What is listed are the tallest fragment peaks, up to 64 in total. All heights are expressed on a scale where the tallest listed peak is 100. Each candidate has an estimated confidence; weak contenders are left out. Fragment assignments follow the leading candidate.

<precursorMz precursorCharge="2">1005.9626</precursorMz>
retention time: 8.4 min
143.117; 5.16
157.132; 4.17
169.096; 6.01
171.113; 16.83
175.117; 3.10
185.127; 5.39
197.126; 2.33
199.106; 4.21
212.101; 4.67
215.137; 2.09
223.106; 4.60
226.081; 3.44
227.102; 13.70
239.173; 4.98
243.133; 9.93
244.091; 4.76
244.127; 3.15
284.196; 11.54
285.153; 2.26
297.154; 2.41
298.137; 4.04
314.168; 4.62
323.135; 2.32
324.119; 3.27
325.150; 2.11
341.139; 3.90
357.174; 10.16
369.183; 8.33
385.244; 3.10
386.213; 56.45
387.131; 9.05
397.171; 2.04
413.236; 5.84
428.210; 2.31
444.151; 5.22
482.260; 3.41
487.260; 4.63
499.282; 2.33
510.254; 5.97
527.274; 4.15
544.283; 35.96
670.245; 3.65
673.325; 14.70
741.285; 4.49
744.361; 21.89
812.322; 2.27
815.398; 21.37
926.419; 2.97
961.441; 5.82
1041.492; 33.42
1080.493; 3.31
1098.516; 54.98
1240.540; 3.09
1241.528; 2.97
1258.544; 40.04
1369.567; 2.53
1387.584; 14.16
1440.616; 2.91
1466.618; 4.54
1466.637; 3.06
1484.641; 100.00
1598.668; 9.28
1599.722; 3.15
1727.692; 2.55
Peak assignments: 175.117 -> y1 +R; 386.213 -> y4 +PGG; 487.260 -> y5 +T; 544.283 -> y6 +G; 673.325 -> y7 +E; 744.361 -> y8 +A; 815.398 -> y9 +A; 1041.492 -> y11 +PE; 1098.516 -> y12 +G; 1258.544 -> y13 +C[Carbamidomethyl]; 1387.584 -> y14 +E; 1484.641 -> y15 +P; 1598.668 -> y16 +N; 171.113 -> b2 +VA; 284.196 -> b3 +L; 413.236 -> b4 +E; 369.183 -> y4-NH3; 1080.493 -> y12-H2O; 1240.540 -> y13-H2O; 1241.528 -> y13-NH3; 1369.567 -> y14-H2O; 1466.637 -> y15-H2O; 510.254 -> b5-NH3; 143.117 -> a2; 385.244 -> a4; 157.132 -> int(AL-CO); 185.127 -> int(AL); 199.106 -> int(TP); 212.101 -> int(NP); 215.137 -> int(LE-CO); 226.081 -> int(EN-H2O); 227.102 -> int(PE); 243.133 -> int(LE); 244.091 -> int(EN); 298.137 -> int(PEA); 314.168 -> int(ALE); 357.174 -> int(LEN); 387.131 -> int(PEC[Carbamidomethyl]); 428.210 -> int(ALEN); 444.151 -> int(PEC[Carbamidomethyl]G); 670.245 -> int(PEC[Carbamidomethyl]GPE)
Call: VALENPEC[Carbamidomethyl]GPEAAEGTPGGR
Estimated confidence: firm, 99%
Formula: C82H131N25O32S
Theoretical neutral mass: 2009.9113 Da
Precursor mass error: -0.3 ppm
Matched intensity: 88%
Neutral mass: 2009.911 Da
Stretches of unproven order: V1-A2, P10-E11, P17-G19

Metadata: Digest: trypsin. These spectra were measured on Orbitrap Fusion Lumos.